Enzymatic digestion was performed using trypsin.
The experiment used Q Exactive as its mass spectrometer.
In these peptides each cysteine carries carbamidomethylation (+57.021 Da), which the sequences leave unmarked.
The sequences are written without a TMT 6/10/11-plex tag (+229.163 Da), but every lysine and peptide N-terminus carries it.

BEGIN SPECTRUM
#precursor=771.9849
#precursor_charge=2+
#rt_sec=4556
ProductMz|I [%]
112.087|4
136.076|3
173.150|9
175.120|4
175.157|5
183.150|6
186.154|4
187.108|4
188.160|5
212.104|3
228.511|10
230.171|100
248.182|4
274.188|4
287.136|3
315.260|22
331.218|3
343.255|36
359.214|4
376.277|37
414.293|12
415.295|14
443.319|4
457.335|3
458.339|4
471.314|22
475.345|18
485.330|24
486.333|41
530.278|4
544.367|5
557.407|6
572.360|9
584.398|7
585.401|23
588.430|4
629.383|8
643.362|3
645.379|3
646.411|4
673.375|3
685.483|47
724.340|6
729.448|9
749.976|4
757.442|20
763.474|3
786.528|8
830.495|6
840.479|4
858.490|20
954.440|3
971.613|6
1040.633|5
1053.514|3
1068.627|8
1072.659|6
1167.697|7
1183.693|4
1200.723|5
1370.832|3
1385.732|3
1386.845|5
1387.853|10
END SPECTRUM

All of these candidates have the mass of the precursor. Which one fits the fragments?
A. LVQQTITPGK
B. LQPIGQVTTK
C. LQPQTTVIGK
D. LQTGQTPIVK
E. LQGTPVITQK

LQTGQTPIVK, labeled D. The b and y ion matches total 4 for A, 6 for B, 6 for C, 16 for D and 7 for E.

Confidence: high, 99%
Fragment ions: tag ion 230.17; int(QTG) 287.14; a1 315.26; b1 343.26; y1 376.28; a2 443.32; y2-H2O 457.34; b2 471.31; y2 475.35; a3 544.37; b3 572.36; y3 588.43; b4 629.38; y4 685.48; a5 729.45; b5 757.44; precursor-NH3++ 763.47; y5 786.53; a6 830.50; b6-H2O 840.48; b6 858.49; y7 971.61; a8 1040.63; b8 1068.63; y8 1072.66; b9 1167.70; y9-NH3 1183.69; y9 1200.72